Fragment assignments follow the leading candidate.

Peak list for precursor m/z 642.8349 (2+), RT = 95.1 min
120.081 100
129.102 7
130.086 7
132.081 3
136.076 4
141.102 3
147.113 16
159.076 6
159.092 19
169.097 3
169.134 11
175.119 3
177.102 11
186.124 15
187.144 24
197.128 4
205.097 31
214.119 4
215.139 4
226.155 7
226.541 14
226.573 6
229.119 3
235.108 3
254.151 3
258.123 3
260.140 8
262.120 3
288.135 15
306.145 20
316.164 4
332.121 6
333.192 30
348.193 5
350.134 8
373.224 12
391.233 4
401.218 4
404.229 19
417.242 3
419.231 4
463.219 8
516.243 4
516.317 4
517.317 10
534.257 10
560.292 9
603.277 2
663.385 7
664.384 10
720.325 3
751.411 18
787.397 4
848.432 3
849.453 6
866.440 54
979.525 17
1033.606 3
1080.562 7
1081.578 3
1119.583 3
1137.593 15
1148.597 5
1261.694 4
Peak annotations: 147.113 = y1, 333.192 = y2, 404.229 = y3, 517.317 = y4, 664.384 = y5, 751.411 = y6, 866.440 = y7, 979.525 = y8, 1137.593 = y10, 205.097 = b2, 306.145 = b3, 419.231 = b4, 534.257 = b5, 129.102 = y1-18, 130.086 = y1-17, 316.164 = y2-17, 848.432 = y7-18, 1119.583 = y10-18, 560.292 = y10-18^2, 288.135 = b3-18, 401.218 = b4-18, 516.243 = b5-18, 603.277 = b6-18, 177.102 = a2, 391.233 = a4, 159.076 = internal GT, 187.144 = internal TI-28, 197.128 = internal TI-18, 215.139 = internal TI, 229.119 = internal ID, 235.108 = internal SF, 258.123 = internal AW, 332.121 = internal DSF-18, 348.193 = internal SFL, 350.134 = internal DSF, 463.219 = internal IDSF, 120.081 = immonium F, 159.092 = immonium W
Peptide matches:
1) FGTIDSFLAWK: 0.99
Formula: C63H89N13O16; Calculated monoisotopic mass: 1283.6550 Da; Precursor mass error: +0.2 ppm; Bonds covered: 10 of 10; Protein: ATP:glycerol 3-phosphotransferase (Ferpe_0208, H9UA16); Precursor neutral mass: 1283.655 Da; Order not shown by the fragments: none

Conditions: The sample was taken from Fervidobacterium pennivorans DSM 9078. Sample conditions: strain: DSM 9078; genome: CP003260. Digest: trypsin. Data were collected on Orbitrap Exploris 480.